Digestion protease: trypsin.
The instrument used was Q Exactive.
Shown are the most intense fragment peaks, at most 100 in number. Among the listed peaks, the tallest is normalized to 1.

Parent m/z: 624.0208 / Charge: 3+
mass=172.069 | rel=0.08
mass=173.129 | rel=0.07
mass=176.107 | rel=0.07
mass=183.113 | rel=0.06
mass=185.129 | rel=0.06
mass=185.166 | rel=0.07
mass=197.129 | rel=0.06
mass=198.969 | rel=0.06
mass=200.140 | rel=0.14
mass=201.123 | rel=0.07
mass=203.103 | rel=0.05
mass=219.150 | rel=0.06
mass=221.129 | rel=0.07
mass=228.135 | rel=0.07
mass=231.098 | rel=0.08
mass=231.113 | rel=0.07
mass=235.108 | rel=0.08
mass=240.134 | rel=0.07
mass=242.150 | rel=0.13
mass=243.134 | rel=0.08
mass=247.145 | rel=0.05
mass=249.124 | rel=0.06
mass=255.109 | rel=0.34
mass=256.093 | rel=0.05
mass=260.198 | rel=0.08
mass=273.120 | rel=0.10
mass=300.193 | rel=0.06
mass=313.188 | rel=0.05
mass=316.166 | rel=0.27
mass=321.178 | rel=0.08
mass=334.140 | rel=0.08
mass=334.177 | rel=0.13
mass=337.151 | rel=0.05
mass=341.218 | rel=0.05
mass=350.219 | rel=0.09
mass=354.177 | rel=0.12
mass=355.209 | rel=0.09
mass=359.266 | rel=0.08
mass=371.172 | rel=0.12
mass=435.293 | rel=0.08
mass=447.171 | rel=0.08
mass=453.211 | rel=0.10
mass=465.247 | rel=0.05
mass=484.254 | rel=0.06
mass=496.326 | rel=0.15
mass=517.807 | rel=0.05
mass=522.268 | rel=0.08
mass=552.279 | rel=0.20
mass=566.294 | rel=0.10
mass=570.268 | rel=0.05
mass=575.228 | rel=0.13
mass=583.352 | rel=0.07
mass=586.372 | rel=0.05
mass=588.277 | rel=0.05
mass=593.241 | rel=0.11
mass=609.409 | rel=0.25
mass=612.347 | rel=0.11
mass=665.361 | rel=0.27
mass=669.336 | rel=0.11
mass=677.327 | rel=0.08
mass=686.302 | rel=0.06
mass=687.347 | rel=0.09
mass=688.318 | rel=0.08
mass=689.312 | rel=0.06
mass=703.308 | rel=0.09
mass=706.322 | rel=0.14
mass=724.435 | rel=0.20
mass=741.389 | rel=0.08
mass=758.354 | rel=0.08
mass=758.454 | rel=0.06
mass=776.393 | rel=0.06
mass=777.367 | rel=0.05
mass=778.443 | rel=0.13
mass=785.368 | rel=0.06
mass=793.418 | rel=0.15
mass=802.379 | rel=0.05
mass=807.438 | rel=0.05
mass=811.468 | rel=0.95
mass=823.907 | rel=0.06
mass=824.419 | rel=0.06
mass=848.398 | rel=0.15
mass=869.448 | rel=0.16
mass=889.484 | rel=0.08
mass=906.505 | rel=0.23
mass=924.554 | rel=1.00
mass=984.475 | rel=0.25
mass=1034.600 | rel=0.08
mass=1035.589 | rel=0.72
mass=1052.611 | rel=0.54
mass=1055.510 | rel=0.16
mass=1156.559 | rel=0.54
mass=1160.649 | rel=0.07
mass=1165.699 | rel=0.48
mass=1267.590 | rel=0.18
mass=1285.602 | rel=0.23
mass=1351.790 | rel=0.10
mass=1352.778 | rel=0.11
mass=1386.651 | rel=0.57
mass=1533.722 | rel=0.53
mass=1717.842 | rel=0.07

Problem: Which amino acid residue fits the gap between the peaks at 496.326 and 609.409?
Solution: Subtraction gives 113.083, which matches the residue mass of leucine or isoleucine (L/I) (113.084).

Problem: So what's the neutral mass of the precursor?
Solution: 1869.041 Da, found by subtracting 1.00728 from the m/z and multiplying the difference by 3.

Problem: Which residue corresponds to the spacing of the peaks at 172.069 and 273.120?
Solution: The gap equals 101.051 and corresponds to threonine (T), which has a residue mass of 101.048.

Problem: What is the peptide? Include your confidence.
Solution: NGTVFSVLQLSDLHVIK
Confidence: 0.99

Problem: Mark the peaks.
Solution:
172.069: b2
255.109: b3-H2O
256.093: b3-NH3
260.198: y2
273.120: b3
300.193: SVL internal
316.166: VFS-H2O internal
334.177: VFS internal
341.218: VLQ internal
350.219: LHV internal
354.177: b4-H2O
359.266: y3
453.211: SDLH internal
465.247: DLHV internal
496.326: y4
517.807: y9-H2O^2
583.352: y10^2
588.277: b6-H2O
609.409: y5
687.347: b7-H2O
724.435: y6
811.468: y7
924.554: y8
1034.600: y9-H2O
1035.589: y9-NH3
1052.611: y9
1165.699: y10
1351.790: y12

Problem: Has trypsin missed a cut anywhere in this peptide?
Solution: Missed sites: 0.